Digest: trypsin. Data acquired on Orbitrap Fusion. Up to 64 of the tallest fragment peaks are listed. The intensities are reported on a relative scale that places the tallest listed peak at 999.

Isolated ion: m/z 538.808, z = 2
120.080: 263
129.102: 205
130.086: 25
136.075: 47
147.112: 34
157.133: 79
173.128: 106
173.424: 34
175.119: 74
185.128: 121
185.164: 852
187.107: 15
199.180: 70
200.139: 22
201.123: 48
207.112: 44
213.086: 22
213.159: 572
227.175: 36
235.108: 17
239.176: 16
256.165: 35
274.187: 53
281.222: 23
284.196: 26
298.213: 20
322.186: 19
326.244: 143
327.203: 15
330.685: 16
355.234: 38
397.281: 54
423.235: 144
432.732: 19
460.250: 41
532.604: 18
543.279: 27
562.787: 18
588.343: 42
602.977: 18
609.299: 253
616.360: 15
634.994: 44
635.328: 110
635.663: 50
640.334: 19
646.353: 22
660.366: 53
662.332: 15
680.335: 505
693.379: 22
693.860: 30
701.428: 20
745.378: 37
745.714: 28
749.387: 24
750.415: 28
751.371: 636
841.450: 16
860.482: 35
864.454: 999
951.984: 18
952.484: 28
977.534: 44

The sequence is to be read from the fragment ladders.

The precursor m/z of 538.808 at charge 2+ translates to a neutral mass of 1075.601 Da.

y series, read from the C-terminus, starting from water plus a proton (19.018):
y1 175.119: +156.101 = R
y2 322.186: +147.067 = F
y3 423.235: +101.049 = T
y ion 609.299: +186.064 = perhaps W, or A + D, or E + G (order unknown)
y ion 680.335: +71.036 = A
y ion 751.371: +71.036 = A
y ion 864.454: +113.083 = L/I
y ion 977.534: +113.080 = L/I
Remainder from the last y ion to MH+: 99.07 = V

b series, N-terminal end first, starting from the mass of a proton (1.007):
b2 213.159: +212.152 = perhaps L/I + V (order unknown)
b3 326.244: +113.085 = L/I
b4 397.281: +71.037 = A

Sequence with mass gaps: VLLAA<186.064>TFR. I and L are not distinguished.

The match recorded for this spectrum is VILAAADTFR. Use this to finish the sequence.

186.064 Da is AD, whose residues add up to 186.064.
Calculated mass 1075.603 Da; observed 1075.601 Da.

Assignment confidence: confident, 99%
Interpreted peaks: 120.080 imm F, 157.133 int. LA-CO, 175.119 y1, 185.128 int. LA, 185.164 a2, 199.180 int. IL-CO, 213.159 b2, 227.175 int. IL, 256.165 int. LAA, 298.213 int. ILA, 322.186 y2, 326.244 b3, 327.203 int. LAAA, 397.281 b4, 423.235 y3, 432.732 y8++, 609.299 y5, 680.335 y6, 751.371 y7, 864.454 y8, 977.534 y9